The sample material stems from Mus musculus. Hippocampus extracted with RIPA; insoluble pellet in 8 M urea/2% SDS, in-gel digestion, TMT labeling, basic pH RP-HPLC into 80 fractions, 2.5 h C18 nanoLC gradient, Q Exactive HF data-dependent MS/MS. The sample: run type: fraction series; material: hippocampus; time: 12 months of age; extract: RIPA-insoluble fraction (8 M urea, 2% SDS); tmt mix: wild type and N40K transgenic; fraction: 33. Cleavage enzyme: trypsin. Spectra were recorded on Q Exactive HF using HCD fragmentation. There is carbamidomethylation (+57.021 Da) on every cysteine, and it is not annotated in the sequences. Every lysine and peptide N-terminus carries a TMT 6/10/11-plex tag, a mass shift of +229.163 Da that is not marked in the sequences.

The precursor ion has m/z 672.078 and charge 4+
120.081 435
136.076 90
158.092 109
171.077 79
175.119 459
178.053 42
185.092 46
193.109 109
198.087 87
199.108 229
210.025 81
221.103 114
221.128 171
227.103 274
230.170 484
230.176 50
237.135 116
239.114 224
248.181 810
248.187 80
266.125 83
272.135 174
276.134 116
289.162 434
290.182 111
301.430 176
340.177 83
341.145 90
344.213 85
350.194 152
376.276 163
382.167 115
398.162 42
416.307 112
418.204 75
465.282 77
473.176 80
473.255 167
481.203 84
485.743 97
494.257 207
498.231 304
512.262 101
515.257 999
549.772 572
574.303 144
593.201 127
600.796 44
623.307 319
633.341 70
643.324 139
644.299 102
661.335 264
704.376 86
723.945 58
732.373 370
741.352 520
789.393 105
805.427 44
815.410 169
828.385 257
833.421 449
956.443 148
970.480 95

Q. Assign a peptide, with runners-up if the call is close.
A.
* NETSATHQFVHTFQSPEPENR, 0.99

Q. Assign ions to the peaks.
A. 120.081 (imm(F)), 158.092 (y(1)-NH3), 175.119 (y(1)), 185.092 (int SP), 199.108 (int PE-CO), 221.103 (int TH-H2O), 227.103 (int PE), 230.170 (intact tag), 237.135 (int VH), 239.114 (int TH), 266.125 (int HQ), 272.135 (y(2)-NH3), 276.134 (int QF), 289.162 (y(2)), 341.145 (int PEN), 344.213 (b(1)), 418.204 (y(3)), 473.255 (b(2)), 485.743 (b(7) 2+), 498.231 (y(4)-NH3), 512.262 (int HQFV), 515.257 (y(4)), 549.772 (b(8) 2+), 574.303 (b(3)), 623.307 (b(9) 2+), 633.341 (a(4)), 643.324 (b(4)-H2O), 644.299 (y(5)), 661.335 (b(4)), 704.376 (a(5)), 732.373 (b(5)), 741.352 (y(6)), 805.427 (a(6)), 815.410 (b(6)-H2O), 828.385 (y(7)), 833.421 (b(6)), 956.443 (y(8)), 970.480 (b(7))

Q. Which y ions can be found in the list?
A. y1, y2, y3, y4, y5, y6, y7 and y8.

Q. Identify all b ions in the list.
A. b1, b2, b3, b4, b5, b6, b7, b8 and b9.